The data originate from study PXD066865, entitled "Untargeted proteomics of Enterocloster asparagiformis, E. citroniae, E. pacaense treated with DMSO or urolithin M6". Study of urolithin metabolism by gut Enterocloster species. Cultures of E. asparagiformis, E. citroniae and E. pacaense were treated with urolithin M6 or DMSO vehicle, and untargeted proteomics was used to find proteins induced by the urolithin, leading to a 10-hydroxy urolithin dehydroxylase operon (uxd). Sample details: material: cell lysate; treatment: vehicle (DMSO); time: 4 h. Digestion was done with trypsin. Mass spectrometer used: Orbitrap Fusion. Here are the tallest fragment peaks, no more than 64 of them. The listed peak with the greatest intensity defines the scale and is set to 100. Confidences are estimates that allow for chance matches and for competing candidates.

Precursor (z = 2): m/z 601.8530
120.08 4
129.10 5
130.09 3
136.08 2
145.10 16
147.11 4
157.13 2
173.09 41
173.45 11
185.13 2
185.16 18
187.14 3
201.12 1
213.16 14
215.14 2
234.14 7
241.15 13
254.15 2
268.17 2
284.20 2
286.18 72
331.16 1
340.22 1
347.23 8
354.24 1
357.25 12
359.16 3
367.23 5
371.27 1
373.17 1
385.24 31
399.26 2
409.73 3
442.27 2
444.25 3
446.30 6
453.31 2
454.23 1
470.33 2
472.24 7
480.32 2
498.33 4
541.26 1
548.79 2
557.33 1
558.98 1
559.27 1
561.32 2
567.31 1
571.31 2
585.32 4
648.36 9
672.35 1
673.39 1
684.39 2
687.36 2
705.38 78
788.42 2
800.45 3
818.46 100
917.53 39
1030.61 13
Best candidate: TALVIGSDVLSK (prob. 99%)
Elemental formula: C53H95N13O18 | Mass error: -0.3 ppm | Share of listed intensity explained: 87% | Cleavages seen: 10 of 11 | Observed mass: 1201.691 Da
Assignments: [(818.46, "y8"), (705.38, "y7"), (286.18, "b3"), (173.09, "b2"), (917.53, "y9"), (385.24, "b4"), (185.16, "int LV-CO"), (145.10, "a2"), (213.16, "int LV"), (1030.61, "y10"), (357.25, "a4"), (648.36, "y6"), (347.23, "y3"), (234.14, "y2"), (446.30, "y4"), (367.23, "b4-H2O"), (129.10, "y1-H2O"), (498.33, "b5"), (147.11, "y1"), (359.16, "int GSDV"), (800.45, "y8-H2O"), (409.73, "y8 2+"), (130.09, "y1-NH3"), (561.32, "y5"), (284.20, "int ALV"), (480.32, "b5-H2O"), (687.36, "y7-H2O"), (470.33, "a5"), (185.13, "int AL"), (268.17, "b3-H2O"), (157.13, "int AL-CO"), (373.17, "int IGSD"), (201.12, "int LS")]